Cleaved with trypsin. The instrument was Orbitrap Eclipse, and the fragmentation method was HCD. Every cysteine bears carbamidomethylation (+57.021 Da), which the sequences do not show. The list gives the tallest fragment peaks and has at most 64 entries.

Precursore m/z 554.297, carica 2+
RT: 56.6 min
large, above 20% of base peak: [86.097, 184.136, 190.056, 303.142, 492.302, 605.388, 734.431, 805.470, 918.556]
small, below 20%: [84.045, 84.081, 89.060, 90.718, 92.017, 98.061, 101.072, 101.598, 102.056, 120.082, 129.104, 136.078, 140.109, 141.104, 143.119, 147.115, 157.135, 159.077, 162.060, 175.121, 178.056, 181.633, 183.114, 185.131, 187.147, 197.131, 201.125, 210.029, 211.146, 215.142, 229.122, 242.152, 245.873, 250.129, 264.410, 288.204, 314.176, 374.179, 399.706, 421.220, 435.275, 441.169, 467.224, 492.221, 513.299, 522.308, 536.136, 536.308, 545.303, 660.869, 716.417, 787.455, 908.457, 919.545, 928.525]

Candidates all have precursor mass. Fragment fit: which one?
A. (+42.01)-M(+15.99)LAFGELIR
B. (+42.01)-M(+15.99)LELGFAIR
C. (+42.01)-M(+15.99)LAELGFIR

C - (+42.01)-M(+15.99)LAELGFIR. Matched b and y ions per candidate: 8 for A, 6 for B and 11 for C.

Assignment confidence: 99%
What each peak is: 84.045 = immonium E-H2O | 86.097 = immonium L/I | 102.056 = immonium E | 120.082 = immonium F | 157.135 = int(LA-CO) | 162.060 = a1 | 175.121 = y1 | 185.131 = int(LA) | 190.056 = b1 | 288.204 = y2 | 303.142 = b2 | 314.176 = int(LAE) | 374.179 = b3 | 435.275 = y3 | 492.302 = y4 | 522.308 = prec-CH4SO^2+ | 545.303 = prec-H2O^2+ | 605.388 = y5 | 716.417 = y6-H2O | 734.431 = y6 | 787.455 = y7-H2O | 805.470 = y7 | 918.556 = y8